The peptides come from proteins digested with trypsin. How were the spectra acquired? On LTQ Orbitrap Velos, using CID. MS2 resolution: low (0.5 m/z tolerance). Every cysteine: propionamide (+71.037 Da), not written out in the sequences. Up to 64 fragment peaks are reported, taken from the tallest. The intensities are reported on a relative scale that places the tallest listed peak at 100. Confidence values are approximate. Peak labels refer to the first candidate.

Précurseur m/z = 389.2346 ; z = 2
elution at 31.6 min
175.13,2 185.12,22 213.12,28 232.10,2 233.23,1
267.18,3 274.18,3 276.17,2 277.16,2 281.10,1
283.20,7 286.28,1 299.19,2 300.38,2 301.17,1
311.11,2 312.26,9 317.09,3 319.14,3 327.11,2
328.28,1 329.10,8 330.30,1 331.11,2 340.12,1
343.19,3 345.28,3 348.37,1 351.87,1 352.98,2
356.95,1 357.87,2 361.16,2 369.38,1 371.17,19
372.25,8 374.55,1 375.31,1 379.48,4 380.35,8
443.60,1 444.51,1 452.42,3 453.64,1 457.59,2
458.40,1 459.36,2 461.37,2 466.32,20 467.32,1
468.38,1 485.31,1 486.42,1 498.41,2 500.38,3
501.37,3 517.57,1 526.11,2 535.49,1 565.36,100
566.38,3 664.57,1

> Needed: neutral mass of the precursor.
It is 776.455 Da, since (m/z − 1.00728) × 2 gives that value.

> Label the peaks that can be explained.
185.12 is a2+; 213.12 is b2+; 232.10 is y2+; 283.20 is y5++; 312.26 is b3+; 319.14 is y3+; 380.35 is parent-H2O++; 459.36 is b4+; 466.32 is y4+; 467.32 is y4+ 13C; 565.36 is y5+; 566.38 is y5+ 13C

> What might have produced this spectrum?
LVVFSGR
How sure: high